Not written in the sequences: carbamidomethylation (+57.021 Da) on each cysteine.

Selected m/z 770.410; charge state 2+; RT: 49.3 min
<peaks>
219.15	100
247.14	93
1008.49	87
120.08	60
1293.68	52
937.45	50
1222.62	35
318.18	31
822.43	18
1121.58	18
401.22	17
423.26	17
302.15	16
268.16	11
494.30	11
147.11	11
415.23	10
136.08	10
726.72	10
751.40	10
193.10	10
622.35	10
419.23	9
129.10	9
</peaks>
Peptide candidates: {"VFATLADAEQAYLK": "almost certain"}
Elemental formula: C71H110N16O22
Share of listed intensity explained: 92%
Bond coverage: 11 of 13
Protein: Alpha/beta hydrolase (RAM_10295, A0A9R0NTW2)
Taxon: Amycolatopsis mediterranei
Observed mass: 1538.805 Da
Peak identities: 219.15 = a2 | 247.14 = b2 | 1008.49 = y9 | 120.08 = immonium F | 1293.68 = y12 | 937.45 = y8 | 1222.62 = y11 | 318.18 = b3 | 822.43 = y7 | 1121.58 = y10 | 401.22 = b4-18 | 423.26 = y3 | 494.30 = y4 | 147.11 = y1 | 136.08 = immonium Y | 751.40 = y6 | 622.35 = y5 | 419.23 = b4 | 129.10 = y1-18

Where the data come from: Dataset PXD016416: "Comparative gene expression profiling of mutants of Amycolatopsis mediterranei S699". The material is from Amycolatopsis mediterranei S699. Recorded for this sample: material: cells. The protease used was trypsin. The mass spectrometer used for acquisition was Q Exactive.